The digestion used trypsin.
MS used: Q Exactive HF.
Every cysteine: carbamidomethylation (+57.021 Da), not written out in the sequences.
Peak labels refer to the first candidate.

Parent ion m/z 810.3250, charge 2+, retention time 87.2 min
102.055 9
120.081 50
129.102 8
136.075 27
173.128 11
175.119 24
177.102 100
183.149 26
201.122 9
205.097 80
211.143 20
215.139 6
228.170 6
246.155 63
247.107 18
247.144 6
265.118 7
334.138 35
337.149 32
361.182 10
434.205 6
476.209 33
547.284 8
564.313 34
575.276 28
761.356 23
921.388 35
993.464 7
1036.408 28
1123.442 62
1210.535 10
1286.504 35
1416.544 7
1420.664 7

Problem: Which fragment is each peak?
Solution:
  175.119 y1
  246.155 y2
  361.182 y3
  476.209 y4
  575.276 y5
  761.356 y6
  921.388 y7
  1036.408 y8
  1123.442 y9
  1286.504 y10
  205.097 b2
  334.138 b3
  177.102 a2
  102.055 imm. E
  120.081 imm. F
  136.075 imm. Y

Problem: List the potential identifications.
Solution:
#1 GFEYSDCWVDDAR - 99%